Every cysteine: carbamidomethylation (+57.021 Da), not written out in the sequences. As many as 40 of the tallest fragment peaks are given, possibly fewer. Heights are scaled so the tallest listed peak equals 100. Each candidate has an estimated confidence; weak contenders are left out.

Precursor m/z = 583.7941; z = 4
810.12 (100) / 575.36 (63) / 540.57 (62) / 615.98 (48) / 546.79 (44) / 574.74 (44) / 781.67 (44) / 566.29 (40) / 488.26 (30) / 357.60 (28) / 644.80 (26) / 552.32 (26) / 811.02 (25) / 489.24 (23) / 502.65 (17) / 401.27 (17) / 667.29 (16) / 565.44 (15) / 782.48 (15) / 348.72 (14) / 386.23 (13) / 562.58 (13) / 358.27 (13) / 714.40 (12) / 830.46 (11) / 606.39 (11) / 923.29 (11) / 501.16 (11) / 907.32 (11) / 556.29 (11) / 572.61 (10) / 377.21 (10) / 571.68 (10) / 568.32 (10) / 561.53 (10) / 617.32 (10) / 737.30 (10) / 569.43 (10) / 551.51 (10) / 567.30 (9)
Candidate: YDVHHLHRGLLGYGPESPER (0.90)
Mods: none; Molecular formula: C104H154N32O30; Intensity explained: 38%; Bond coverage: 5 of 19; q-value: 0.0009; Observed mass: 2331.147 Da
Fragment annotation: 401.27 -> y_3, 488.26 -> y_4, 617.32 -> y_5, 714.40 -> y_6, 386.23 -> y_7++, 781.67 -> b_13++, 810.12 -> b_14++, 540.57 -> b_14+++, 923.29 -> b_16++, 615.98 -> b_16+++

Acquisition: Experimental condition: run type: standard; material: synthetic tryptic peptide pool. Acquisition: CID on Orbitrap Fusion ETD. Fragment masses are of low resolution, good to about 0.5 m/z. Sample: chemically synthesised peptides.